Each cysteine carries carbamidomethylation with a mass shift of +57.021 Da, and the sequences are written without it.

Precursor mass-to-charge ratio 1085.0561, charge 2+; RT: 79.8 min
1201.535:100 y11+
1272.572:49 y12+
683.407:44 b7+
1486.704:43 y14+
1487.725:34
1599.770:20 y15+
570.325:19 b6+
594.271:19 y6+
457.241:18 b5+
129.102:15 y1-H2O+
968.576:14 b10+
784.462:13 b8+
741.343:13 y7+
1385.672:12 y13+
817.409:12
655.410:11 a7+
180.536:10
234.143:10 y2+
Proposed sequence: KGEAALLTIAPEYAFGSSESK, probability 0.90
PTMs: none | Chemical formula: C97H153N23O33 | Monoisotopic mass: 2168.1001 Da | Precursor error: -1.1 ppm | Backbone bonds with an ion: 9 of 20 | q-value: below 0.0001 | Residues whose order the peaks leave open: K1-A5, P11-A14, G16-E19, S20-K21

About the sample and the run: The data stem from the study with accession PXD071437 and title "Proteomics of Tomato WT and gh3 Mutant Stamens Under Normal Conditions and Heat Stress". Sample organism: Solanum lycopersicum. Experimental condition: strain: Micro-Tom; material: stamens from 10 mm floral buds. Proteins were subjected to digestion with trypsin. Instrument of acquisition: Q Exactive.